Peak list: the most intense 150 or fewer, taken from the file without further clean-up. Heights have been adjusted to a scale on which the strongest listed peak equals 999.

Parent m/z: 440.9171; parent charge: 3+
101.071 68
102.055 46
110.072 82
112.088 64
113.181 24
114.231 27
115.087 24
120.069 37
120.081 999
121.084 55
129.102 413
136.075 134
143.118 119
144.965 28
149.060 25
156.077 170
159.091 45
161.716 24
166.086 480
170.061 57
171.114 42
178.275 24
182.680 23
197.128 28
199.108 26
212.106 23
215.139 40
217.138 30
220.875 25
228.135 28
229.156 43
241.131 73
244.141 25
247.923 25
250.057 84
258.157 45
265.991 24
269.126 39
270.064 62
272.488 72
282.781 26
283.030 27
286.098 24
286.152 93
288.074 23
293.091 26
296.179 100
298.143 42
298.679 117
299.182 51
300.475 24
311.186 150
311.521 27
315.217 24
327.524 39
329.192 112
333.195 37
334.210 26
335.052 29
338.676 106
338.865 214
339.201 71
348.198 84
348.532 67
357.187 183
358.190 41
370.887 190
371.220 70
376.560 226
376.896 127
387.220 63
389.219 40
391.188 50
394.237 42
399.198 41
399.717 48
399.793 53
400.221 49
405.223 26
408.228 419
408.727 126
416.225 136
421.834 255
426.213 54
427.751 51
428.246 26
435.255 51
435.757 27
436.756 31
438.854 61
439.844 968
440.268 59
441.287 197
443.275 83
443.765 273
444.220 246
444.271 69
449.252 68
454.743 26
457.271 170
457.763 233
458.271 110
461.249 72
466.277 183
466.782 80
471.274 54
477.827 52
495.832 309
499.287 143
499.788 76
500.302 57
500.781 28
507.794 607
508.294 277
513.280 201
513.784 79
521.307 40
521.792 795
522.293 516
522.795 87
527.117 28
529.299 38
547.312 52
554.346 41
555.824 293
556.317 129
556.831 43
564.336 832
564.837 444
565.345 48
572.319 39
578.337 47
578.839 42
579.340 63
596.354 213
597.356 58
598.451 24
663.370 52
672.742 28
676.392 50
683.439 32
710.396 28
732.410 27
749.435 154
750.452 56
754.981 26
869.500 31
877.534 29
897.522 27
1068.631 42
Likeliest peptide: REASKSRVQLF [confident]
Chemical formula: C57H97N19O17
Explained intensity: 33%
Cleavages seen: 8 of 10
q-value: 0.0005
Protein match: Deoxynucleoside triphosphate triphosphohydrolase SAMHD1 (SAMHD1, Q9Y3Z3)
Protein's organism: Homo sapiens
Fragment assignments: {"166.09": "y1", "749.44": "y6", "877.53": "y7", "286.15": "b2", "357.19": "b3", "444.22": "b4", "572.32": "b5", "408.23": "b7^2+", "457.76": "b8^2+", "521.79": "b9^2+", "578.34": "b10^2+", "389.22": "y3-H2O", "732.41": "y6-NH3", "269.13": "b2-NH3", "426.21": "b4-H2O", "399.72": "b7-NH3^2+", "449.25": "b8-NH3^2+", "513.28": "b9-NH3^2+", "258.16": "a2", "329.19": "a3", "416.23": "a4", "101.07": "imm(Q)", "102.06": "imm(E)", "112.09": "imm(R-NH3)", "120.08": "imm(F)", "121.08": "imm(F) iso1", "358.19": "b3 iso1", "400.22": "b7-NH3^2+ iso1", "408.73": "b7^2+ iso1", "513.78": "b9-NH3^2+ iso1", "522.29": "b9^2+ iso1", "522.80": "b9^2+ iso2", "578.84": "b10^2+ iso1"}

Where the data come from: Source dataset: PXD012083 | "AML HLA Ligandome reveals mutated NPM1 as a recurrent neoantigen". The sample was obtained from Homo sapiens. Sample details: material: peripheral blood mononuclear cells; clinical group: acute myeloid leukemia; extract: HLA-bound peptides (immunoprecipitation). Take into account that no protease digestion was applied to these peptides. Fragmentation by HCD.